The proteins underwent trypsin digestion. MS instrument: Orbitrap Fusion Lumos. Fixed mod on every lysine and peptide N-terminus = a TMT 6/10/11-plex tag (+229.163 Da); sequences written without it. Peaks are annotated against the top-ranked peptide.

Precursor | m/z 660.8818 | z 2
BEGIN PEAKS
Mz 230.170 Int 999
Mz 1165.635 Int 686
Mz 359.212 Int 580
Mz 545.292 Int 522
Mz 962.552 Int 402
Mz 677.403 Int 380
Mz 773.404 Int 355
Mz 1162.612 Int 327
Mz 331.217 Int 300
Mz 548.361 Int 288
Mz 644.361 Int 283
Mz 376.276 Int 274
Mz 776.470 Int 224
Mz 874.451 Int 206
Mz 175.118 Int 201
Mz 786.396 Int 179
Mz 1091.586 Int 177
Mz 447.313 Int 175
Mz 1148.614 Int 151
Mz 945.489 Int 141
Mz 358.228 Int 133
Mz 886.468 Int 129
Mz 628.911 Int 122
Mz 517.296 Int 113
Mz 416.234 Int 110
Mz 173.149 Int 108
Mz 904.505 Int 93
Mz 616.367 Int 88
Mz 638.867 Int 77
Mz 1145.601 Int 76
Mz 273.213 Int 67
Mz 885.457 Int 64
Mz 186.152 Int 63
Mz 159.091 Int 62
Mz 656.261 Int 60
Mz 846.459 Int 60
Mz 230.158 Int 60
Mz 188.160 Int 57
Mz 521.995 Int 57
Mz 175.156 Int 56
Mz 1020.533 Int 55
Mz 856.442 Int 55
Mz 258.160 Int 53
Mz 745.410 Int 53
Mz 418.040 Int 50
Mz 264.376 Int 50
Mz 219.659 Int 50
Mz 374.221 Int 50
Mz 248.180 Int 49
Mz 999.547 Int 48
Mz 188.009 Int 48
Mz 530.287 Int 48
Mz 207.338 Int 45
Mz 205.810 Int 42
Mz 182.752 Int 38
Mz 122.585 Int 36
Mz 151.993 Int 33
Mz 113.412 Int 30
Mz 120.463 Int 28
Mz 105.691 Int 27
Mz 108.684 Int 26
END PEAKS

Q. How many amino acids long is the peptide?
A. It has 7 residues.

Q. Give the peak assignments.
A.
y(1) +K 376.276
y(2) +A 447.313
y(3) +T 548.361
y(4) +E 677.403
y(5) +V 776.470
y(6) +W 962.552
b(1) +E 359.212
b(2) +W 545.292
b(3) +V 644.361
b(4) +E 773.404
b(5) +T 874.451
b(6) +A 945.489
b(5)-H2O 856.442
a(1) 331.217
a(2) 517.296
a(3) 616.367
a(4) 745.410
a(5) 846.459
Imm-W 159.091
cleaved tag 230.170

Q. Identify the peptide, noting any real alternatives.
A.
1. EWVETAK - 0.99

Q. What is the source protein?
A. Nicotinamide-nucleotide adenylyltransferase (NMNAT1, A0A8C0SQM7), residues 90 to 96.

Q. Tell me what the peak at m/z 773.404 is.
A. The identity of the m/z 773.404 peak is b(4): the first 4 residues (EWVE), charge 1+.

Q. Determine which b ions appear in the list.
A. b1, b2, b3, b4, b5 and b6.